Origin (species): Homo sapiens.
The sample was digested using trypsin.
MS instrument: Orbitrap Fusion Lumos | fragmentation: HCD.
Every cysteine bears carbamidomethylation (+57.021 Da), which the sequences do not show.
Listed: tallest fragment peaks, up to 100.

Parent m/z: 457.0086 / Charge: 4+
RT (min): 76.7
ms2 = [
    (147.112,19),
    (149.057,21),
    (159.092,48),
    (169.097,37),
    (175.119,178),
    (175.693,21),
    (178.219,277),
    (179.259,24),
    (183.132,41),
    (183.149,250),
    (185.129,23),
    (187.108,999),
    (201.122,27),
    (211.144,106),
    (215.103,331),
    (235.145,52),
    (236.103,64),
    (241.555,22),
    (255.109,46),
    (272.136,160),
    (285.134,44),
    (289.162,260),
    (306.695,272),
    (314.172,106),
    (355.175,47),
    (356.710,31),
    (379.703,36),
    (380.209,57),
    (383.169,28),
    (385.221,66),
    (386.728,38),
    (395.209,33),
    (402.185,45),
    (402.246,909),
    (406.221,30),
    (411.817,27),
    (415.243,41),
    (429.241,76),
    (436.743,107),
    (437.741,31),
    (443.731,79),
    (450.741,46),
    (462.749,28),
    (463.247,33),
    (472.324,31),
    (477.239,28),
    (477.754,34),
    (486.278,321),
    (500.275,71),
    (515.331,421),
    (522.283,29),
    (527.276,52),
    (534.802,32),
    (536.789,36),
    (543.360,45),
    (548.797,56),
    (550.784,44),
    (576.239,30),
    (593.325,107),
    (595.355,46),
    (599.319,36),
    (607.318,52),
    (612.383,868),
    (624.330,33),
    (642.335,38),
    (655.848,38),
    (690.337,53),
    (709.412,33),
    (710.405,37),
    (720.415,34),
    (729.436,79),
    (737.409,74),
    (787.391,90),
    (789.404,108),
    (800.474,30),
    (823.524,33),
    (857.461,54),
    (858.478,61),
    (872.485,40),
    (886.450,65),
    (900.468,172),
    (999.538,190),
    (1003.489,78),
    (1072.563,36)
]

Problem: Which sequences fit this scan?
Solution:
- DVVYK[GG]HFPIPLINR (confident)

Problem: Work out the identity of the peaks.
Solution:
175.119	y1
183.149	int PI-CO
187.108	a2
211.144	int PI
215.103	b2
272.136	y2-NH3
285.134	int HF
289.162	y2
306.695	y5^2+
314.172	b3
385.221	y3-NH3
402.246	y3
477.239	b4
515.331	y4
527.276	int K[GG]HF
550.784	b8^2+
595.355	y5-NH3
607.318	b9^2+
612.383	y5
624.330	int K[GG]HFP
642.335	int VYK[GG]H
655.848	b10^2+
690.337	int YK[GG]HF

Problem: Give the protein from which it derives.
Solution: E3 ubiquitin-protein ligase RNF213 (RNF213, Q63HN8), residues 3155 to 3168.